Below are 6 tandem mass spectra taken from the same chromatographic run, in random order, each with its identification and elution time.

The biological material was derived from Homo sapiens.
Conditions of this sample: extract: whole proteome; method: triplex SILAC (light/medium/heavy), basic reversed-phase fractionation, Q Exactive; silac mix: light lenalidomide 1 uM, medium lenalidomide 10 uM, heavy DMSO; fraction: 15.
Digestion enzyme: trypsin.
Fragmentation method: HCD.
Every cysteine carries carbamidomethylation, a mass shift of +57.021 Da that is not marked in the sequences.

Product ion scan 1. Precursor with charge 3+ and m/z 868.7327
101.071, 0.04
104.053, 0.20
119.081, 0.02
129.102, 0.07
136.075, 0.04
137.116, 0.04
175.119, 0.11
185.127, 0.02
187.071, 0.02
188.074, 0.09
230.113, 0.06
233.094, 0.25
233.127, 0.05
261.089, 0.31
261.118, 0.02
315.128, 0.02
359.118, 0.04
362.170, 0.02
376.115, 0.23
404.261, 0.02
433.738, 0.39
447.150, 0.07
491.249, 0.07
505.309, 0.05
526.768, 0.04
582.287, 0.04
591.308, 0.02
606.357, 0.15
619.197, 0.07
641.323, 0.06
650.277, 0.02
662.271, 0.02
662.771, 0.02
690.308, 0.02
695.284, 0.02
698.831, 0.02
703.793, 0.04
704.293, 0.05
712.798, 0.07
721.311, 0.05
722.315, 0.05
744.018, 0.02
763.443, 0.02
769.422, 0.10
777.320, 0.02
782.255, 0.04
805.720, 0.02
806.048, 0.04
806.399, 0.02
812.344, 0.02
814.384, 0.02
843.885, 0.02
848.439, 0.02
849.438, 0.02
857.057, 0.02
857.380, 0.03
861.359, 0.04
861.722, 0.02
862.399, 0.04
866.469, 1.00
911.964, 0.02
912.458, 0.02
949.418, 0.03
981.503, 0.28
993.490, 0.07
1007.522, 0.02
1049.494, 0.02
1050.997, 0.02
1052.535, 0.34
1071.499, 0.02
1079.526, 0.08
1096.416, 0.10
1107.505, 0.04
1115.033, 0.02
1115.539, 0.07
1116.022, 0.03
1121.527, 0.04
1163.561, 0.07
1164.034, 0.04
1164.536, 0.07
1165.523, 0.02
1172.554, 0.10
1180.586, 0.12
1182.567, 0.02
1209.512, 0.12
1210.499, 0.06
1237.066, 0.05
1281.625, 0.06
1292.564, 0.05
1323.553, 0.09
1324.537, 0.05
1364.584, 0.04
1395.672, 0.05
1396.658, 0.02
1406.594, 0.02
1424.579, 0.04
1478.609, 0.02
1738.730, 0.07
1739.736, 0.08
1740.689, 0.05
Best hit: MEDAGDYKADINTQADPYTTTKR
Confidence: high
Interpreted peaks: 175.119 [y1], 404.261 [y3], 505.309 [y4], 606.357 [y5], 769.422 [y6], 866.469 [y7], 433.738 [y7^2], 981.503 [y8], 491.249 [y8^2], 1052.535 [y9], 526.768 [y9^2], 1180.586 [y10], 1281.625 [y11], 641.323 [y11^2], 1395.672 [y12], 911.964 [y16^2], 993.490 [y17^2], 1050.997 [y18^2], 1079.526 [y19^2], 1115.033 [y20^2], 1172.554 [y21^2], 1237.066 [y22^2], 261.089 [b2], 376.115 [b3], 447.150 [b4], 619.197 [b6], 782.255 [b7], 1096.416 [b10], 1209.512 [b11], 1323.553 [b12], 662.271 [b12^2], 1424.579 [b13], 712.798 [b13^2], 812.344 [b15^2], 1738.730 [b16], 849.438 [y7-17], 1163.561 [y10-17], 582.287 [y10-17^2], 1164.034 [y21-17^2], 1406.594 [b13-18], 703.793 [b13-18^2], 704.293 [b13-17^2], 861.359 [b16-17^2], 233.094 [a2], 187.071 [int DA], 230.113 [int TQ], 315.128 [int QAD], 359.118 [int DAGD], 362.170 [int PYT], 101.071 [imm(Q)], 104.053 [imm(M)], 136.075 [imm(Y)], 662.771 [b12^2 M+1], 912.458 [y16^2 M+1], 1164.536 [y21-17^2 M+1], 1739.736 [b16 M+1]
Elution time: 41.6 minutes

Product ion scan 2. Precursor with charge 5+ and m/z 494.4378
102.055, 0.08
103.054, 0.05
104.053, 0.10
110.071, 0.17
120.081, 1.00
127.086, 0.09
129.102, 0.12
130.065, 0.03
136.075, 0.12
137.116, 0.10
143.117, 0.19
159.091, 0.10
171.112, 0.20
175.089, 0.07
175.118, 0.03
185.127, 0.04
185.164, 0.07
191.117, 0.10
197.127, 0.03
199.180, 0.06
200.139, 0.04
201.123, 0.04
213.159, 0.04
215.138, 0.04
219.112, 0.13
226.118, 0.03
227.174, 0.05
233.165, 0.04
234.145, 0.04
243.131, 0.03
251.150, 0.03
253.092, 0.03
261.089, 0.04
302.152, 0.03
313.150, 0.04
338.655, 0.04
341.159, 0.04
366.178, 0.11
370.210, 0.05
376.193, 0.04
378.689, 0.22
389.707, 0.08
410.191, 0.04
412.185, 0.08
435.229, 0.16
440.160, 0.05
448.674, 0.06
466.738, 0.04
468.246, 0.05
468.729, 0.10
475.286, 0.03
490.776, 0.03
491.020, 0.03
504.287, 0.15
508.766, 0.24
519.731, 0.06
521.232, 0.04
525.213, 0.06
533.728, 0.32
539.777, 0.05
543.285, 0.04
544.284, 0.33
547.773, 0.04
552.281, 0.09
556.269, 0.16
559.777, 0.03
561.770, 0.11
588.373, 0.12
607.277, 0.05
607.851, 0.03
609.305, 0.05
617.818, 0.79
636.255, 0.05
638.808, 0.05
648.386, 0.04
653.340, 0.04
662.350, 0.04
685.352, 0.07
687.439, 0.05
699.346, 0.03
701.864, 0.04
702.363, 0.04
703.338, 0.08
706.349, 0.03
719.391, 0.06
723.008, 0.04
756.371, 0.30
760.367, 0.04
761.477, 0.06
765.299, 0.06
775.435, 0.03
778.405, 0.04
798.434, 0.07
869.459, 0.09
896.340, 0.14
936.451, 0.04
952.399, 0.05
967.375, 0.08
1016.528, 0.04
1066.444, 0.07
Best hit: VAMEDYKDNPAFAFLHDKNSR
Confidence: high
Interpreted peaks: 175.118 [y1], 376.193 [y3], 504.287 [y4], 756.371 [y6], 378.689 [y6^2], 869.459 [y7], 435.229 [y7^2], 1016.528 [y8], 508.766 [y8^2], 544.284 [y9^2], 617.818 [y10^2], 653.340 [y11^2], 701.864 [y12^2], 468.246 [y12^3], 723.008 [y18^3], 171.112 [b2], 302.152 [b3], 952.399 [b8], 1066.444 [b9], 533.728 [b9^2], 609.305 [y10-17^2], 410.191 [b7-18^2], 525.213 [b9-17^2], 143.117 [a2], 191.117 [int AF-28], 219.112 [int AF], 251.150 [int LH], 253.092 [int HD], 261.089 [int ME], 366.178 [int FAF], 521.232 [int YKDN], 102.055 [imm(E)], 104.053 [imm(M)], 110.071 [imm(H)], 120.081 [imm(F)], 136.075 [imm(Y)], 702.363 [y12^2 M+1]
Elution time: 61.7 minutes

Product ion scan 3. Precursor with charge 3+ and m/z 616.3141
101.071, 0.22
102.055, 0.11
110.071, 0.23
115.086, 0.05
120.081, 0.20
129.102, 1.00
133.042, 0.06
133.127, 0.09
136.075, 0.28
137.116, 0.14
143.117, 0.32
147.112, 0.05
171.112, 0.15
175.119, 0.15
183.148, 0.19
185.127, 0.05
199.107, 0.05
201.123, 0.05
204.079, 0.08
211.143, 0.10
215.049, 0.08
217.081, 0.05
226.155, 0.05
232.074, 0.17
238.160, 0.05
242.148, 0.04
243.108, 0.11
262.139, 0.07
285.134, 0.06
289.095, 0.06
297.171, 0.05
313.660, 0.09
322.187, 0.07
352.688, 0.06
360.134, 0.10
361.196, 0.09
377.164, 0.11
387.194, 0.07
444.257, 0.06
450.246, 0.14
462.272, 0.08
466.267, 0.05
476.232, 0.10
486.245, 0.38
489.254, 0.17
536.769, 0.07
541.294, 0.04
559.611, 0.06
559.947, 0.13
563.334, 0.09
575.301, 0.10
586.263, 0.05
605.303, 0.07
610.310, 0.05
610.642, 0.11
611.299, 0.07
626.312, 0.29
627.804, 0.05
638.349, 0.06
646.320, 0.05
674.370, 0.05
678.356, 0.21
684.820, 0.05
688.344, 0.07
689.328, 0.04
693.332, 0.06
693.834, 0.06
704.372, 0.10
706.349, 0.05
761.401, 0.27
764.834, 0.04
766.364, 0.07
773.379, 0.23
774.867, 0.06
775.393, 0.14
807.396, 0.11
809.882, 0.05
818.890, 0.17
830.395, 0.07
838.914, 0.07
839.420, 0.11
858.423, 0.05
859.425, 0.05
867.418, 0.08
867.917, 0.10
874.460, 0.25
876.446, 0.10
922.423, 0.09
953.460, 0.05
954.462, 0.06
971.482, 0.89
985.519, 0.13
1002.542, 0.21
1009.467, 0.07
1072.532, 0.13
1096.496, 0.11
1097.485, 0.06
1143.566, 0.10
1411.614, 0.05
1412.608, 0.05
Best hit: GLKYNQATPTFHQWR
Confidence: high
Interpreted peaks: 175.119 [y1], 361.196 [y2], 489.254 [y3], 626.312 [y4], 313.660 [y4^2], 773.379 [y5], 387.194 [y5^2], 971.482 [y7], 486.245 [y7^2], 1072.532 [y8], 536.769 [y8^2], 1143.566 [y9], 693.332 [y11^2], 774.867 [y12^2], 838.914 [y13^2], 559.611 [y13^3], 171.112 [b2], 462.272 [b4], 704.372 [b6], 352.688 [b6^2], 876.446 [b8], 953.460 [y7-18], 954.462 [y7-17], 627.804 [y10-17^2], 684.820 [y11-17^2], 830.395 [y13-17^2], 444.257 [b4-18], 859.425 [b8-17], 143.117 [a2], 610.310 [parent-18^3], 610.642 [parent-17^3], 199.107 [int TP], 243.108 [int NQ], 285.134 [int FH], 101.071 [imm(Q)], 110.071 [imm(H)], 120.081 [imm(F)], 136.075 [imm(Y)], 693.834 [y11^2 M+1], 839.420 [y13^2 M+1]
Elution time: 42.9 minutes

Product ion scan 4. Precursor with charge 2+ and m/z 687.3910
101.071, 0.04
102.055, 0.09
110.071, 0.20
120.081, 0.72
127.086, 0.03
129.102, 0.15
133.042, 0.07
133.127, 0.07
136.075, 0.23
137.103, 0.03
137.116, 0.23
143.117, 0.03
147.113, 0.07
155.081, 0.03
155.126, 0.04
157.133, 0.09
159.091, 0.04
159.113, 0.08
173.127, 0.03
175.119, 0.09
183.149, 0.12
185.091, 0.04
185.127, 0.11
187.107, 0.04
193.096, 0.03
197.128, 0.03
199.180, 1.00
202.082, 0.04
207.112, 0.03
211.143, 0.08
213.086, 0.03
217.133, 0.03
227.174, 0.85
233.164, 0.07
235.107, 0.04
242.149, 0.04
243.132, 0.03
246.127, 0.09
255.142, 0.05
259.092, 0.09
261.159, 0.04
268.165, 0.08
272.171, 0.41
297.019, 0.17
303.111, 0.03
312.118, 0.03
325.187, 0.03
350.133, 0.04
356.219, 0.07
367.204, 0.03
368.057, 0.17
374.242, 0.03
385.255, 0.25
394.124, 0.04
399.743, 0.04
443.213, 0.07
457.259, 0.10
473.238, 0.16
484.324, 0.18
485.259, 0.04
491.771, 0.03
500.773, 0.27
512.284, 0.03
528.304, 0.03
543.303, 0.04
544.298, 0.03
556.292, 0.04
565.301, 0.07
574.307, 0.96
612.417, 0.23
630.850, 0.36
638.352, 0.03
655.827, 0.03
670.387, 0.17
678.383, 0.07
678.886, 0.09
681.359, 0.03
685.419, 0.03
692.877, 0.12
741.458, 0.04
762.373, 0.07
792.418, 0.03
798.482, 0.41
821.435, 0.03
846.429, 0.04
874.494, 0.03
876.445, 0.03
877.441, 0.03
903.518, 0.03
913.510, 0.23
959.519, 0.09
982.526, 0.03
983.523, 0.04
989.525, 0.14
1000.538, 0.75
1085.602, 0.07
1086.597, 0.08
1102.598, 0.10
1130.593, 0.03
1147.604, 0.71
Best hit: LLFSDGEKVIPR
Confidence: high
Interpreted peaks: 175.119 [y1], 272.171 [y2], 385.255 [y3], 484.324 [y4], 612.417 [y5], 741.458 [y6], 798.482 [y7], 399.743 [y7^2], 913.510 [y8], 457.259 [y8^2], 1000.538 [y9], 500.773 [y9^2], 1147.604 [y10], 574.307 [y10^2], 630.850 [y11^2], 227.174 [b2], 374.242 [b3], 989.525 [b9], 255.142 [y2-17], 982.526 [y9-18], 491.771 [y9-18^2], 565.301 [y10-18^2], 199.180 [a2], 678.383 [parent-18^2], 183.149 [int IP-28], 207.112 [int FS-28], 211.143 [int IP], 233.164 [int LF-28], 235.107 [int FS], 261.159 [int LF], 350.133 [int FSD], 102.055 [imm(E)], 120.081 [imm(F)], 678.886 [parent-18^2 M+1], 983.523 [y9-18 M+1]
Elution time: 56.9 minutes

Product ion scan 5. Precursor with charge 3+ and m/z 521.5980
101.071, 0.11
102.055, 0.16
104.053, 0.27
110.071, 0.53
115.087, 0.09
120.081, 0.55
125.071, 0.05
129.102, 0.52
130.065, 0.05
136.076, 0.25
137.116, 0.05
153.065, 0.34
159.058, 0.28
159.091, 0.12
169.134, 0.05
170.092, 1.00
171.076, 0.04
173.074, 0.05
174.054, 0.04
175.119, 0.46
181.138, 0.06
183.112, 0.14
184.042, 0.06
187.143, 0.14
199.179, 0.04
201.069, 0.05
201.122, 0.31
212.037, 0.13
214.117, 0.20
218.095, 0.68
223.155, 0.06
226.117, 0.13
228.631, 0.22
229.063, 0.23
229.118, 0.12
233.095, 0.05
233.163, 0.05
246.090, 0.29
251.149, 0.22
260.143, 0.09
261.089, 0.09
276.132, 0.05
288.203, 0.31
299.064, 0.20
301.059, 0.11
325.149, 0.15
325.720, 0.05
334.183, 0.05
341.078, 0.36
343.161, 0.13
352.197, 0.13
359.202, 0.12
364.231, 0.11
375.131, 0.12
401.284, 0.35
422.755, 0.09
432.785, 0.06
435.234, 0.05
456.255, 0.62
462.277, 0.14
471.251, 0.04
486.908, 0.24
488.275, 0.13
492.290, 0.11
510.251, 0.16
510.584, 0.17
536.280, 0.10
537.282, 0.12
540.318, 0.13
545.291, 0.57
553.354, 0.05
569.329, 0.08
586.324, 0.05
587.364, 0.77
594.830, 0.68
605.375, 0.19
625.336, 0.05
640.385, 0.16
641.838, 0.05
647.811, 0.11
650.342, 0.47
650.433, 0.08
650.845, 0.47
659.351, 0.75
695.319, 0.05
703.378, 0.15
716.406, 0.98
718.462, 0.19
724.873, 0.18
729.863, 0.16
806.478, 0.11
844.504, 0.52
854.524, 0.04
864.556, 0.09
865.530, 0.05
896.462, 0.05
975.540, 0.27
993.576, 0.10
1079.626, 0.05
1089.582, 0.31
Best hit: NMEVNMKEWILR
Confidence: high
Interpreted peaks: 175.119 [y1], 288.203 [y2], 401.284 [y3], 587.364 [y4], 716.406 [y5], 844.504 [y6], 422.755 [y6^2], 975.540 [y7], 488.275 [y7^2], 1089.582 [y8], 545.291 [y8^2], 594.830 [y9^2], 659.351 [y10^2], 724.873 [y11^2], 246.090 [b2], 375.131 [b3], 586.324 [y9-17^2], 650.342 [y10-18^2], 650.845 [y10-17^2], 229.063 [b2-17], 218.095 [a2], 201.122 [int EV-28], 214.117 [int VN], 229.118 [int EV], 233.095 [int ME-28], 260.143 [int MK], 261.089 [int ME], 325.149 [int EVN-18], 343.161 [int EVN], 102.055 [imm(E)], 104.053 [imm(M)], 159.091 [imm(W)]
Elution time: 69.4 minutes

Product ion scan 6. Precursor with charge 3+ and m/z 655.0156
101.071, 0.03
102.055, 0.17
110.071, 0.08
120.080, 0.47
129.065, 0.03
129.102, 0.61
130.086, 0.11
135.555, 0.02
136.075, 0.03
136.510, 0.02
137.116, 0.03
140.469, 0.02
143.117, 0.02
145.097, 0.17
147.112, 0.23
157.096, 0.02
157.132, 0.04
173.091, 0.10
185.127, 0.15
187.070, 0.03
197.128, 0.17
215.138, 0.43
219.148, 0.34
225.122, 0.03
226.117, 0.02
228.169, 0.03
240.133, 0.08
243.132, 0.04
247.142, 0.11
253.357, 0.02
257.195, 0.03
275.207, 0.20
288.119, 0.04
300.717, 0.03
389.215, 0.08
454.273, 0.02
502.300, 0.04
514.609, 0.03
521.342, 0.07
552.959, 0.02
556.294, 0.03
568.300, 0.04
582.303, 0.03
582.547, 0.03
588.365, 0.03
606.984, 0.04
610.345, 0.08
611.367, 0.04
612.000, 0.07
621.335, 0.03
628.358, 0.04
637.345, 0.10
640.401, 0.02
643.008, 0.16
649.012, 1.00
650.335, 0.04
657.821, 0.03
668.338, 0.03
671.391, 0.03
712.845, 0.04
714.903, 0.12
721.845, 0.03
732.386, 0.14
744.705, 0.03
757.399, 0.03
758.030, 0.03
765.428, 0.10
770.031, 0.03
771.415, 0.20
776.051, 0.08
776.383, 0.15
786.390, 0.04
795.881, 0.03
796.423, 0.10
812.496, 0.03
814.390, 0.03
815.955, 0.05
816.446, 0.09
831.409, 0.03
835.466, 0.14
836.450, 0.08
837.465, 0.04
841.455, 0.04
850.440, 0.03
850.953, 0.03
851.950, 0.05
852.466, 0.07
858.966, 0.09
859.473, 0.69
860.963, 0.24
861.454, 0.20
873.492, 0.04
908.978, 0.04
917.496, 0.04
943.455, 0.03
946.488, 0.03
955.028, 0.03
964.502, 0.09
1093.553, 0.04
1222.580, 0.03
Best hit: EIEKKLEEEGEQFVKK
Confidence: high
Interpreted peaks: 147.112 [y1], 275.207 [y2], 521.342 [y4], 835.466 [y7], 964.502 [y8], 1093.553 [y9], 1222.580 [y10], 668.338 [y11^2], 732.386 [y12^2], 796.423 [y13^2], 860.963 [y14^2], 917.496 [y15^2], 612.000 [y15^3], 243.132 [b2], 628.358 [b5], 657.821 [b11^2], 721.845 [b12^2], 908.978 [b15^2], 129.102 [y1-18], 130.086 [y1-17], 257.195 [y2-18], 946.488 [y8-18], 851.950 [y14-18^2], 225.122 [b2-18], 610.345 [b5-18], 852.466 [b7-18], 712.845 [b12-18^2], 786.390 [b13-18^2], 102.055 [a1], 215.138 [a2], 649.012 [parent-18^3], 187.070 [int EG], 219.148 [int FV-28], 228.169 [int VK], 247.142 [int FV], 101.071 [imm(Q)], 120.080 [imm(F)]
Elution time: 48.2 minutes